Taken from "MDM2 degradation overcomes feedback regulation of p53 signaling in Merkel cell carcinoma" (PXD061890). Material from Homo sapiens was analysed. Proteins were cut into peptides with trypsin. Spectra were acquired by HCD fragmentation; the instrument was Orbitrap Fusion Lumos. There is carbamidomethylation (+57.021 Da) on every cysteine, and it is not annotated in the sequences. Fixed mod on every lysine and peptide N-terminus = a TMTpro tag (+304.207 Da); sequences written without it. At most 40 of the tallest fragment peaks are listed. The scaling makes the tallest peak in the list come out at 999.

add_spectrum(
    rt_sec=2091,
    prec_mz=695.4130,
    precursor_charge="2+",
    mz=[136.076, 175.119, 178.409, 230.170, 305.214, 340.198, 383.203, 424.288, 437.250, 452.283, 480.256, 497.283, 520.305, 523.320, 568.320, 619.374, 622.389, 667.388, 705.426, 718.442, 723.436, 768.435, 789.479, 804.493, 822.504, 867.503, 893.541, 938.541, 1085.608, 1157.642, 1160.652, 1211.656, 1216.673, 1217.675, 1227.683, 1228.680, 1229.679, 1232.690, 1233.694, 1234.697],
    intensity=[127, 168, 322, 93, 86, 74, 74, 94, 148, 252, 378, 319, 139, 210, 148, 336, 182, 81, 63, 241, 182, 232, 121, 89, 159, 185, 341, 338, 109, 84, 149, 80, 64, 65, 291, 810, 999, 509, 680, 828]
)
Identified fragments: y1 175.119 | whole tag 305.214 | y4-NH3 383.203 | a1 424.288 | b1 452.283 | y5-NH3 480.256 | y5 497.283 | b2 523.320 | y6 568.320 | b3 622.389 | y7 667.388 | b4-H2O 705.426 | b4 723.436 | y8 768.435 | b5-H2O 804.493 | b5 822.504 | y9 867.503 | b6 893.541 | y10 938.541
Suggested sequence: FAVTVAPPGAR
P(correct): 0.99
Precursor error: +1.0 ppm | Share of listed intensity explained: 36% | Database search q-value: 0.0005 | Termini: one end was not made by the enzyme | Residues the ladder does not order: P7-A10